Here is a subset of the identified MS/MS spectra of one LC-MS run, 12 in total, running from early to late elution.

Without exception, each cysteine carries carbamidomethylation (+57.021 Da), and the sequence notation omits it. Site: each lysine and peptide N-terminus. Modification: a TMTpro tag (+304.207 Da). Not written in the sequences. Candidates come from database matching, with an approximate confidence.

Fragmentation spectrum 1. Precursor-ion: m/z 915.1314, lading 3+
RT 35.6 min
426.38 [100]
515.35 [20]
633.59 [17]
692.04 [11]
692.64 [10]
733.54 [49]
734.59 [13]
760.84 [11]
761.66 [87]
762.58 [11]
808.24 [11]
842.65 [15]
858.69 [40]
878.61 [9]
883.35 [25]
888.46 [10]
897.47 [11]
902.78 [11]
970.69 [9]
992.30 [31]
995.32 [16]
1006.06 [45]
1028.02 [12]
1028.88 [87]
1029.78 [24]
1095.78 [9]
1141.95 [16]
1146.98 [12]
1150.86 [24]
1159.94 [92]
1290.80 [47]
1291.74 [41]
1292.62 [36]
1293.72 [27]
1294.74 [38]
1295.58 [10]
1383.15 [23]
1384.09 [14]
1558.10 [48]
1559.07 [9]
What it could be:
#1 SLQQPGLPSQSCSVQSSGGQPPGR (90%)
Fragment annotation: y4+ 426.38 | b3+ 633.59 | b4+ 761.66 | b4+ isotope 762.58 | y9+ 842.65 | b5+ or y17++ 858.69 | b14-H2O++ 878.61 | y10+ 970.69 | y20++ 992.30 | b16++ 995.32 | b7+ 1028.88 | b7+ isotope 1029.78 | b19++ 1095.78 | b20-H2O++ 1150.86 | b20++ 1159.94

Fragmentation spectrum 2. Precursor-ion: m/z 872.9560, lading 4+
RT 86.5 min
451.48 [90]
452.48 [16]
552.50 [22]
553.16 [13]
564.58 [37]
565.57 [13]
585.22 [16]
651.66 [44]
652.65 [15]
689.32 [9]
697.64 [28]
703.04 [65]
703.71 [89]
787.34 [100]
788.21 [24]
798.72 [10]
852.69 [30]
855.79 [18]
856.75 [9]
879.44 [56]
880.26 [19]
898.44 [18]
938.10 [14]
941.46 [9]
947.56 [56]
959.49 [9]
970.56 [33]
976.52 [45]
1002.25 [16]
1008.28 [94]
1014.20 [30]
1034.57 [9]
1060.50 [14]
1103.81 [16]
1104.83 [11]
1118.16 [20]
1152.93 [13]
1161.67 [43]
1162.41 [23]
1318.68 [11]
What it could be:
#1 HSPAPPPDPGFPAPSPPPADSPSEGFSLK (90%)
Fragment annotation: y1+ 451.48 | y1+ isotope 452.48 | b8++ 552.50 | y2+ 564.58 | y2+ isotope 565.57 | y8++ 585.22 | y3+ 651.66 | y3+ isotope 652.65 | b4+ 697.64 | b11++ 703.04 | b13++ 787.34 | y4+ 798.72 | y5+ 855.79 | y5+ isotope 856.75 | b15++ 879.44 | y16++ 959.49 | b19++ 1060.50 | b8+ 1103.81 | b8+ isotope 1104.83

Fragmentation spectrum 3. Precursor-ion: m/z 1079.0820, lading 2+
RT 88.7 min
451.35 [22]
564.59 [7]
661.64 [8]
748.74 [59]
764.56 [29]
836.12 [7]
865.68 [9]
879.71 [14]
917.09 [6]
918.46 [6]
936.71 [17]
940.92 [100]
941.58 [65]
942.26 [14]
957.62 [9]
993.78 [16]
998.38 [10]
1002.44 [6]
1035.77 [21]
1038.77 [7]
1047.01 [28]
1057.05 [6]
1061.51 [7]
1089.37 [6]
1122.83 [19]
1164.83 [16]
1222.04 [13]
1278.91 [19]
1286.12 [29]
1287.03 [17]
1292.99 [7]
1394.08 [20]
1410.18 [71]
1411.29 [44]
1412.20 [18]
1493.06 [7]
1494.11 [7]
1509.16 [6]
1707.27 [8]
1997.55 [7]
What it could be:
#1 ACLDTAVENMPSLK (99%)
Fragment annotation: y1+ 451.35 | y2+ 564.59 | y4+ 748.74 | b4+ 764.56 | b5+ 865.68 | y5+ 879.71 | b6+ 936.71 | y6+ 993.78 | b7+ 1035.77 | y7+ 1122.83 | b8+ 1164.83 | y8+ 1222.04 | b9+ 1278.91 | y9+ 1292.99 | y10+ 1394.08 | y11+ 1509.16

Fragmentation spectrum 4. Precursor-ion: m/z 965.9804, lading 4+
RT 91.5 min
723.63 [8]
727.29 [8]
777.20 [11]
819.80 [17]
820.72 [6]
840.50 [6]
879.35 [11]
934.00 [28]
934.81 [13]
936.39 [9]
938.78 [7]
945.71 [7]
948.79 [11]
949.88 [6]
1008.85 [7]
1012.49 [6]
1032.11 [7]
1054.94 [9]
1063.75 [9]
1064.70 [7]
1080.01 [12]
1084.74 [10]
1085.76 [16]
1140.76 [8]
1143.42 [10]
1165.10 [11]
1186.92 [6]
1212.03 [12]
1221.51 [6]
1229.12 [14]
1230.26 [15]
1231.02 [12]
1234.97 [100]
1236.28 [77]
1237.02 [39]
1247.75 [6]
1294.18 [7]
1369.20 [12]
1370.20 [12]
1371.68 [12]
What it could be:
#1 MYSFDDVLEEGKRPPTMTVSEASYQSER (90%)
Fragment annotation: y7+ 840.50 | y18++ 1165.10

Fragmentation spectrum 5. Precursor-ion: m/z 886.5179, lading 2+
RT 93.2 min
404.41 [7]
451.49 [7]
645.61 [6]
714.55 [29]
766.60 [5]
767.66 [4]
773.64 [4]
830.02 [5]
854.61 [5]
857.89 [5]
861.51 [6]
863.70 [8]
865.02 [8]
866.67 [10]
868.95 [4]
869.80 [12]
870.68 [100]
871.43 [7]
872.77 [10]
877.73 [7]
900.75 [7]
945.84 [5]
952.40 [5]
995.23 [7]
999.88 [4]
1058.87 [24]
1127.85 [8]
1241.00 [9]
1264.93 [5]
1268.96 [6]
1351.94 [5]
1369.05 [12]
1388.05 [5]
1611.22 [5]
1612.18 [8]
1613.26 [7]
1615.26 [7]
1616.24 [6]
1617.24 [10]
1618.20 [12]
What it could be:
#1 VQIQVADLSEIPR (99%)
Fragment annotation: b1+ 404.41 | b3+ 645.61 | y6+ 714.55 | b4+ 773.64 | b5-H2O+ 854.61 | b5+ 872.77 | precursor-H2O++ 877.73 | y8+ 900.75 | y9+ 999.88 | b7+ 1058.87 | y10+ 1127.85 | y11+ 1241.00 | y12-NH3+ 1351.94 | y12+ 1369.05 | b10+ 1388.05

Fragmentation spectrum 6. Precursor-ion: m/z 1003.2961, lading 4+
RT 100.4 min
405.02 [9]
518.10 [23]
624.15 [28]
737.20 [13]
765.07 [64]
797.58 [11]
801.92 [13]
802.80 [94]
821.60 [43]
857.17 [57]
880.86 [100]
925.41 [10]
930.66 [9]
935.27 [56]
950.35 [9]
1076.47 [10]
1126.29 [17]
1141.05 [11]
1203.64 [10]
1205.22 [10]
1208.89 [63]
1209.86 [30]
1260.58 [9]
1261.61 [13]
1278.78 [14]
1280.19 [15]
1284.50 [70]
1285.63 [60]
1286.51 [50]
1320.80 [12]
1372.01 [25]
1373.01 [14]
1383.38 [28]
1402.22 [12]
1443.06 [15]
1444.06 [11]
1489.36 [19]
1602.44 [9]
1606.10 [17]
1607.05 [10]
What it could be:
#1 AKPEPDILEEEKIYAYPSNITSETGFR (99%)
Fragment annotation: b2++ 405.02 | b4++ 518.10 | b6++ 624.15 | b8++ 737.20 | y7+ 797.58 | b9++ 801.92 | b13+++ 802.80 | b14+++ 857.17 | b15+++ 880.86 | b11++ 930.66 | b16+++ 935.27 | y16++ 1076.47 | y17++ 1141.05 | b13++ 1203.64 | y18++ 1205.22 | y11+ 1208.89 | y11+ isotope 1209.86 | y12+ 1372.01 | y12+ isotope 1373.01 | b16++ 1402.22 | y13+ 1443.06 | y13+ isotope 1444.06 | y14+ 1606.10 | y14+ isotope 1607.05

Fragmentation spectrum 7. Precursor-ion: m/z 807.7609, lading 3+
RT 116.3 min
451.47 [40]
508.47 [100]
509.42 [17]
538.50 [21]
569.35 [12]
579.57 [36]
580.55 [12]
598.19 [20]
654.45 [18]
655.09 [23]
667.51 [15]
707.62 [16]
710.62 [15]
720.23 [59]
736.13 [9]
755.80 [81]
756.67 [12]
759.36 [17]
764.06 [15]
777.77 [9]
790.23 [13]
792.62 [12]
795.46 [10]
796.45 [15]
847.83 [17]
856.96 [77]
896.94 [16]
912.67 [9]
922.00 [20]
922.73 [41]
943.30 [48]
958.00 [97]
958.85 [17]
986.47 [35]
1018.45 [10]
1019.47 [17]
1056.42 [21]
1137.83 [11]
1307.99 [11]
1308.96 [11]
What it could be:
#1 ILQDEQYLMASDMAGK (90%)
Fragment annotation: y1+ 451.47 | y2+ 508.47 | y2+ isotope 509.42 | y3+ 579.57 | y3+ isotope 580.55 | b7++ 598.19 | b8++ 654.45 | y4+ 710.62 | b9++ 720.23 | b10++ 755.80 | b11-H2O++ 790.23 | b12-H2O++ 847.83 | y6+ 912.67 | b13++ 922.00 | b15++ 986.47 | b8+ 1307.99 | b8+ isotope 1308.96

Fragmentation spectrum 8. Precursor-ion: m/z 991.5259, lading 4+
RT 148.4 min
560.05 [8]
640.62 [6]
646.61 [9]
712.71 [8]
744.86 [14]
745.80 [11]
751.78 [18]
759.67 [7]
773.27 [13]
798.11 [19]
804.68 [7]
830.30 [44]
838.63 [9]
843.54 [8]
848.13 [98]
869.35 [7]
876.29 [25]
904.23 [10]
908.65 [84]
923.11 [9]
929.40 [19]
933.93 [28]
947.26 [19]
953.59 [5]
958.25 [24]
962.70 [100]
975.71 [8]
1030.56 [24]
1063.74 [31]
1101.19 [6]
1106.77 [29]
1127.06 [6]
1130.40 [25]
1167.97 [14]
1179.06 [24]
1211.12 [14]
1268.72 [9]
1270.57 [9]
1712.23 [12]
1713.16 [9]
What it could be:
#1 VIELFSVCTNEDPKDRPSAAHIVEALETDV (90%)
Fragment annotation: b3+ 646.61 | y18+++ 751.78 | b4+ 759.67 | y15++ 804.68 | b20+++ 947.26 | y23+++ 958.25 | b6-H2O+ 975.71 | b22+++ 1030.56 | b23+++ 1063.74 | y27+++ 1106.77 | y18++ 1127.06 | b26+++ 1167.97 | b15++ 1179.06

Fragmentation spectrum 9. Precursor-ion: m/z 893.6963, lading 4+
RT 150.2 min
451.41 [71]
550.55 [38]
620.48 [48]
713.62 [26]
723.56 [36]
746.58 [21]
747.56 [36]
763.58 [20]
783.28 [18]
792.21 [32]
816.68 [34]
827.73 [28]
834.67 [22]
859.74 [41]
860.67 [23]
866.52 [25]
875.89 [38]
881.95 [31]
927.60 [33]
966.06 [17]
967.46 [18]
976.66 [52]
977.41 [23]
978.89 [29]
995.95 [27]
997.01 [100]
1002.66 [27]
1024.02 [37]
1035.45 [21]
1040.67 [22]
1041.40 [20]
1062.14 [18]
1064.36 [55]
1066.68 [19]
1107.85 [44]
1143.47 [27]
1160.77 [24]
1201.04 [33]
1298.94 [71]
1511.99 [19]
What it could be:
#1 DSLPVCPVDASGCFTTEVTDFAGQYVK (90%)
Fragment annotation: y1+ 451.41 | y2+ 550.55 | b3+ 620.48 | y3+ 713.62 | b5+ 816.68 | y13++ 881.95 | b6+ 976.66 | y15++ 1035.45 | b17-H2O++ 1062.14 | y16++ 1064.36 | y17++ 1107.85 | y18++ 1143.47 | y19++ 1201.04 | y21++ 1298.94 | b25++ 1511.99

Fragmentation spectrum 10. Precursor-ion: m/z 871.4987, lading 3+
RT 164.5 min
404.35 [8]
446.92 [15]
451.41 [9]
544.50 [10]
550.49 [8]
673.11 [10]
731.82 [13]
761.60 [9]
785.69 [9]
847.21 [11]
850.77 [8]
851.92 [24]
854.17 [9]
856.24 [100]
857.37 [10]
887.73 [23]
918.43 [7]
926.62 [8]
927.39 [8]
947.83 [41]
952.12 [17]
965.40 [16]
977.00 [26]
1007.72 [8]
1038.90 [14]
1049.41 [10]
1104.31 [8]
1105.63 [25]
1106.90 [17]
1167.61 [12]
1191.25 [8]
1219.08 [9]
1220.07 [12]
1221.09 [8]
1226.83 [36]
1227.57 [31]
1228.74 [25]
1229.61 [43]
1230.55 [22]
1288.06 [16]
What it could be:
#1 VLEDQFDEIIVDIATKR (90%)
Fragment annotation: b1+ 404.35 | y5++ 446.92 | y10++ 731.82 | b4+ or y4-H2O+ 761.60 | b12-H2O++ 851.92 | y13++ 926.62 | y6+ 1007.72 | y7+ 1106.90 | b16++ 1220.07

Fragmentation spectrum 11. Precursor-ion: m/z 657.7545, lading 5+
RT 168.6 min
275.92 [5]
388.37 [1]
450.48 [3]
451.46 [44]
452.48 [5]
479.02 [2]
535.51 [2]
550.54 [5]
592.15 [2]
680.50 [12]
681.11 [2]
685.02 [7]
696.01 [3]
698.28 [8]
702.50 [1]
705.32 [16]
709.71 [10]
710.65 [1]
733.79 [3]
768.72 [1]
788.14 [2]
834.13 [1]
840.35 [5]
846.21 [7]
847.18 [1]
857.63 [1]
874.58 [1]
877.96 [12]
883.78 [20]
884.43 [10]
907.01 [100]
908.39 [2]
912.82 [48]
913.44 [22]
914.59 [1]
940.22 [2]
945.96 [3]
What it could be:
#1 FFEEVLLFEDELHDHGVSSLSVK (90%)
Fragment annotation: y2++ 275.92 | y1+ 451.46 | y2+ 550.54 | b20+++ 883.78 | b21+++ 912.82

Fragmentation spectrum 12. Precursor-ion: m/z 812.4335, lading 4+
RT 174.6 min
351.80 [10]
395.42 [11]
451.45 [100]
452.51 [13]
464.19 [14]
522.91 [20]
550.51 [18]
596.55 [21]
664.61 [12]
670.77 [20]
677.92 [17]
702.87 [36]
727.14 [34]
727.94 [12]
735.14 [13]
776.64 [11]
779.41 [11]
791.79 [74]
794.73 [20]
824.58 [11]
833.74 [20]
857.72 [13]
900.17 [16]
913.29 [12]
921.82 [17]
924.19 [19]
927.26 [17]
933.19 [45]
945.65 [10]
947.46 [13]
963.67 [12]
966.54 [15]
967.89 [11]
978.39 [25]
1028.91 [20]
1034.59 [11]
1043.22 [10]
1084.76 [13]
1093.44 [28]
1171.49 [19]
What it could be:
#1 LNGLSSSVEYNIMELEQELENVK (90%)
Fragment annotation: y1+ 451.45 | y1+ isotope 452.51 | y2+ 550.51 | y3+ 664.61 | b11++ 735.14 | y4-NH3+ 776.64 | b12++ 791.79 | y11++ 833.74 | b14++ 921.82 | b7-H2O+ 945.65 | y13++ 947.46 | b7+ 963.67 | b15++ 978.39 | y14++ 1028.91 | y15++ 1093.44 | b18++ 1171.49

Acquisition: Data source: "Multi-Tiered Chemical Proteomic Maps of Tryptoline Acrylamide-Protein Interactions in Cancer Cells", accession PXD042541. Taxonomy: Homo sapiens. Proteolytic enzyme: trypsin. Dissociation method: CID. Fragment m/z values are accurate only to about 0.5.